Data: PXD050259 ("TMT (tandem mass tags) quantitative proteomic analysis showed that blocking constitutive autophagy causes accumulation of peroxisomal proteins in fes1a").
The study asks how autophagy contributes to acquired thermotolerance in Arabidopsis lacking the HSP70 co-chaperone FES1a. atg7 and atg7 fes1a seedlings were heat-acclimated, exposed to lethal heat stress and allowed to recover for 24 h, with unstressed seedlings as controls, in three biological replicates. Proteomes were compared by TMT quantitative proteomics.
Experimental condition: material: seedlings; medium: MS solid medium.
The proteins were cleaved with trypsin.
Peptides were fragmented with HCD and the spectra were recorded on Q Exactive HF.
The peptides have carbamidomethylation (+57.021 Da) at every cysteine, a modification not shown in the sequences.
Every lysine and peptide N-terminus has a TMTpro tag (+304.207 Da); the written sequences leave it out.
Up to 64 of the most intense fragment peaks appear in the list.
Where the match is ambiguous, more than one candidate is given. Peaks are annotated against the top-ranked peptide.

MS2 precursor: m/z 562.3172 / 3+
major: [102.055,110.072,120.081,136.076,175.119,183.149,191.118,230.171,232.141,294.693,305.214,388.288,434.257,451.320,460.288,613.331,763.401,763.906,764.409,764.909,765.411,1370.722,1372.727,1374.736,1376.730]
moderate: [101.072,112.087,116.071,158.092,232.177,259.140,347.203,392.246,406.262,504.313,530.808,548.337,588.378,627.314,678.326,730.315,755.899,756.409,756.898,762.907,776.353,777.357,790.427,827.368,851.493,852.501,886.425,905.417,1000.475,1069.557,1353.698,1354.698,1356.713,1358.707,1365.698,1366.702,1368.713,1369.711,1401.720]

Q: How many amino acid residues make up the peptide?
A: Peptide length = 9 residues.

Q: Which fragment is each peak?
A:
175.119  y1
347.203  y3
460.288  y4
504.313  y6++
434.257  b1
678.326  b3
613.331  b5++
158.092  y1-NH3
259.140  y2-NH3
406.262  a1
102.055  Imm-E
112.087  Imm-R-NH3
305.214  cleaved tag

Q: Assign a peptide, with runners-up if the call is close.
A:
* EEDKDIATR, near certain